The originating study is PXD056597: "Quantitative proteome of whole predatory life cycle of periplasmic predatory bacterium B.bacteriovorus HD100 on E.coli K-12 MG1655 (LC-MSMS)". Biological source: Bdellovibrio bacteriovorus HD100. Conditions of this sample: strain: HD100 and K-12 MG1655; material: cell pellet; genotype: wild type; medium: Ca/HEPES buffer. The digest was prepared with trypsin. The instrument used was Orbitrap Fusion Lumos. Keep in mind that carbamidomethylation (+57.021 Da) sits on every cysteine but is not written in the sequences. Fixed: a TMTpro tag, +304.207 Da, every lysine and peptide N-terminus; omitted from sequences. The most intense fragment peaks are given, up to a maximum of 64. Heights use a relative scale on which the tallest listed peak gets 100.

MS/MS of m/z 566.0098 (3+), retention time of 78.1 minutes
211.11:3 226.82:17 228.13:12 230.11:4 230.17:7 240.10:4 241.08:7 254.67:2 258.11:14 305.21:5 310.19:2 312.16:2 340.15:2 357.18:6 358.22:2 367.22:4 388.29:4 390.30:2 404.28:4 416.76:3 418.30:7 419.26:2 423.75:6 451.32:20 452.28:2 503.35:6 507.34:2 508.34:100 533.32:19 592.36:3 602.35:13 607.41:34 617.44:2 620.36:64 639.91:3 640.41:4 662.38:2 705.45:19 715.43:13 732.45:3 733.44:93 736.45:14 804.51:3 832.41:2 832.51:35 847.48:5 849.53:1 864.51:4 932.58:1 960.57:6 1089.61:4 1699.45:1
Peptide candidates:
1. LDSIVQEVGK - 99%
Modified residues: only the fixed ones | Mass error: +0.7 ppm | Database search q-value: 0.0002 | From protein: Penicillin-binding protein activator LpoB (Bd0220, Q6MR79) | Order taken from the database: none
Matched peaks: int. VQ = 228.13, int. QE-CO = 230.11, int. QE-H2O = 240.10, y2²⁺ = 254.67, int. QE = 258.11, tag ion = 305.21, int. VQE = 357.18, a1 = 390.30, b1 = 418.30, y5-H2O²⁺ = 423.75, y1 = 451.32, y2 = 508.34, b2 = 533.32, a3 = 592.36, b3-H2O = 602.35, y3 = 607.41, b3 = 620.36, a4 = 705.45, b4-H2O = 715.43, b4 = 733.44, y4 = 736.45, a5 = 804.51, b5 = 832.51, y5-NH3 = 847.48, y5 = 864.51, b6 = 960.57, b7 = 1089.61